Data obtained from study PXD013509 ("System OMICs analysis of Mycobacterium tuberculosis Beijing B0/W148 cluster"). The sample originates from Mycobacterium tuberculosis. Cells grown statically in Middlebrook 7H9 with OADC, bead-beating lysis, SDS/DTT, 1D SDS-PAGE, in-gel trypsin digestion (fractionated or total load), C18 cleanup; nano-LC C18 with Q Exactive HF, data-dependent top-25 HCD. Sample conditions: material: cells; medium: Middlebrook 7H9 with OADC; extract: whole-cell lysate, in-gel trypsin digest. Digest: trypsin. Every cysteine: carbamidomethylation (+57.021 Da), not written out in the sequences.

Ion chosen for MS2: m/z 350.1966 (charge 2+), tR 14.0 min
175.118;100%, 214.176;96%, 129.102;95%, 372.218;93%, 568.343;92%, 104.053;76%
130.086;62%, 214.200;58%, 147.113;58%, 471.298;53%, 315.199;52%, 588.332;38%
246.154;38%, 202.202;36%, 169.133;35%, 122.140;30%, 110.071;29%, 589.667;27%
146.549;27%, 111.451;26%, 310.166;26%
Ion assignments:
104.05: immonium M
129.10: y1-H2O+
130.09: y1-NH3+
147.11: y1+
315.20: y3+
372.22: y4+
471.30: y5+
568.34: y6+
Possible sequences: {"MPVGPAK": "high"}
Modifications: none
Elemental formula: C31H54N8O8S
Monoisotopic mass: 698.3785 Da
Intensity explained: 51%
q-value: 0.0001
From protein: Phosphatidylinositol mannoside acyltransferase (patA, P9WMB5)
Observed mass: 698.379 Da
Residues whose order the peaks leave open: P5-A6